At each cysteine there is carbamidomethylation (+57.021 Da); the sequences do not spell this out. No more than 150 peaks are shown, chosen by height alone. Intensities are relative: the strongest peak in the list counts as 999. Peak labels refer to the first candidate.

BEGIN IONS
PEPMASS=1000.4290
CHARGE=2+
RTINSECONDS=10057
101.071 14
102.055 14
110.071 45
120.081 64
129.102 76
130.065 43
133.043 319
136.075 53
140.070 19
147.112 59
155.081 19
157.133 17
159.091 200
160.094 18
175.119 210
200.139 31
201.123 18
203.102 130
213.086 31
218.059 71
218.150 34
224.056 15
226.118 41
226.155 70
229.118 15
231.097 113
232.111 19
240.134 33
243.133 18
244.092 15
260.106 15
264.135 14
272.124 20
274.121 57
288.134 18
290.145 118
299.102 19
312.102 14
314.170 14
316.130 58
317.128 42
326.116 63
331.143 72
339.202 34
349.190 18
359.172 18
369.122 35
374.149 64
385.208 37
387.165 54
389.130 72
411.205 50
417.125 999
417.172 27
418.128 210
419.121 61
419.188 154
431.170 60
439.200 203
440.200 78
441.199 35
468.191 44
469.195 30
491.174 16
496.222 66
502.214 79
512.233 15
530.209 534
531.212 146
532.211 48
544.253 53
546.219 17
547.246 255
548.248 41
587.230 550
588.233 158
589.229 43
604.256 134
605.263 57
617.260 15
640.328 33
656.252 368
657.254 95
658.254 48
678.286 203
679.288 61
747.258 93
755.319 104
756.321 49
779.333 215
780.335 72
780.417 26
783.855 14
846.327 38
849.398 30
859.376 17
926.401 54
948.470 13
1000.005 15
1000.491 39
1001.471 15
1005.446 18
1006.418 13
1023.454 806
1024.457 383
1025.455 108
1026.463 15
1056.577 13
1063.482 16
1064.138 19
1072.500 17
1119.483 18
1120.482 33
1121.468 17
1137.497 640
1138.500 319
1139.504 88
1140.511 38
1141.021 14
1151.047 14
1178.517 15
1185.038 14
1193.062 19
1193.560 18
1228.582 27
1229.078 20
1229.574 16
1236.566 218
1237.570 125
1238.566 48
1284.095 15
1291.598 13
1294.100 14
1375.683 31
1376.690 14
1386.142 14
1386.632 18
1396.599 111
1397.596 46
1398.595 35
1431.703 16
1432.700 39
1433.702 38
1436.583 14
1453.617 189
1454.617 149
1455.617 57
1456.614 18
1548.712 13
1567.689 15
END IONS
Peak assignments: 175.119 y1, 290.145 y2, 419.188 y3, 678.286 y5, 779.333 y6, 926.401 y7, 1023.454 y8, 512.233 y8^2, 1137.497 y9, 1236.566 y10, 1396.599 y11, 783.855 y13^2, 274.121 b2, 604.256 b5, 1453.617 b12, 1005.446 y8-H2O, 1119.483 y9-H2O, 1436.583 b12-NH3, 133.043 a1, 218.059 internal GC, 232.111 internal CV-CO, 260.106 internal CV, 317.128 internal GCV, 331.143 internal CLG, 359.172 internal NPF, 374.149 internal CVN, 431.170 internal GCVN, 491.174 internal CLGC, 101.071 Q immonium, 102.055 E immonium, 120.081 F immonium, 605.263 b5+i, 679.288 y5+i, 780.335 y6+i, 1024.457 y8+i, 1025.455 y8+2i, 1026.463 y8+3i, 1138.500 y9+i, 1139.504 y9+2i, 1140.511 y9+3i, 1237.570 y10+i, 1238.566 y10+2i, 1397.596 y11+i, 1398.595 y11+2i, 1454.617 b12+i, 1455.617 b12+2i, 1456.614 b12+3i
Plausible peptides:
* CLCLGCVNPFTMQEDR [almost certain, 99%]
Mods: only the fixed ones
Theoretical neutral mass: 1998.8420 Da
Precursor mass error: +0.7 ppm
Cleavages seen: 13 of 15
Protein's organism: Homo sapiens
Precursor neutral mass: 1998.843 Da
Stretches of unproven order: C1-L2, L4-G5

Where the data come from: The specimen is from Homo sapiens. Sample details: method: strong cation exchange fractionation; extract: strong cation exchange peptide fraction; fraction: SCX fraction 5. Protein cleavage by trypsin. Fragmentation technique: HCD.